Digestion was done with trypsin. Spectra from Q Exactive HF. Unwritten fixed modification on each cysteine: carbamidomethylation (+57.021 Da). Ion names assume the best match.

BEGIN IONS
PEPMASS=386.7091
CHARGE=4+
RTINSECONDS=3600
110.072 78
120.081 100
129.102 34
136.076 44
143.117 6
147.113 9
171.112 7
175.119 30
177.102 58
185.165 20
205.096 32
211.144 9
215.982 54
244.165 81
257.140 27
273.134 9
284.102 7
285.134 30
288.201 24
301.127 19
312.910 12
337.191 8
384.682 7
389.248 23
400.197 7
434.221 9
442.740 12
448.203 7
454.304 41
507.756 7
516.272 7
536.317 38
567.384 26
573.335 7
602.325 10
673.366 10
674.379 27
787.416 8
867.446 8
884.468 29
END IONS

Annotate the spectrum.
110.07 immonium H; 120.08 immonium F; 136.08 immonium Y; 175.12 y1; 185.17 a2; 257.14 b4(2+); 273.13 internal YH-28; 285.13 internal HF; 288.20 y2; 301.13 internal YH; 337.19 y5(2+); 389.25 y3; 400.20 internal VYH; 434.22 y7-17(2+); 442.74 y7(2+); 507.76 y8-17(2+); 516.27 y8(2+); 536.32 y4; 787.42 y6; 867.45 y7-17; 884.47 y7

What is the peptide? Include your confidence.
1. LVYHFPNHFTLR: very high, 99%